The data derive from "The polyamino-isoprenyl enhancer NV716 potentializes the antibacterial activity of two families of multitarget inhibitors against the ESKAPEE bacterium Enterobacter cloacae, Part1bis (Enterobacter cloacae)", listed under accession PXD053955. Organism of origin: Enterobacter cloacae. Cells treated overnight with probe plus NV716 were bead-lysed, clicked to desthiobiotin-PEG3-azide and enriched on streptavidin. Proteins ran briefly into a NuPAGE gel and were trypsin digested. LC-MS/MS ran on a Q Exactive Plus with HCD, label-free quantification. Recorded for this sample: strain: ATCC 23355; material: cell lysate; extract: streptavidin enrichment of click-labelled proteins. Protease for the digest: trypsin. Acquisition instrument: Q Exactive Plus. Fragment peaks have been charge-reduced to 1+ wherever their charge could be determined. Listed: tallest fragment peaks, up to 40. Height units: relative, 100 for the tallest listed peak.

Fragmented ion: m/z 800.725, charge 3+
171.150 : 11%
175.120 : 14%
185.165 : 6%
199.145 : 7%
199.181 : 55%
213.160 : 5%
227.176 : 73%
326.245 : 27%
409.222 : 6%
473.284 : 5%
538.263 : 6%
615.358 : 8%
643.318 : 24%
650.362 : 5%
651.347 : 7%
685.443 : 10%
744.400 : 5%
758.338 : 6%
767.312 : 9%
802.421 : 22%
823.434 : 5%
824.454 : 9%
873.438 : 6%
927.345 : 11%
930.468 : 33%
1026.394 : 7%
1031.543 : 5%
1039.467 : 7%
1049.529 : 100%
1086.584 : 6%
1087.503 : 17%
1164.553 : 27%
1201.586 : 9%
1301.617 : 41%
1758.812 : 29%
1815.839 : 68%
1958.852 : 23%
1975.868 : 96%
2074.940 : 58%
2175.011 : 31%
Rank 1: LLVVC(+57.02)GPC(+57.02)SIHDPETAIEYAR
ID confidence: 0.99
Molecular formula: C104H166N28O33S2; Theoretical neutral mass: 2399.1614 Da; Bonds covered: 13 of 20
Matched peaks:
internal VV-28 171.150
y1 175.120
internal LV-28 185.165
internal VV 199.145
a2 199.181
internal LV 213.160
b2 227.176
b3 326.245
y3 409.222
y4 538.263
y5 651.347
y7 823.434
y9 1049.529
y19^2 1087.503
y10 1164.553
y11 1301.617
y15 1758.812
y16 1815.839
y17-17 1958.852
y17 1975.868
y18 2074.940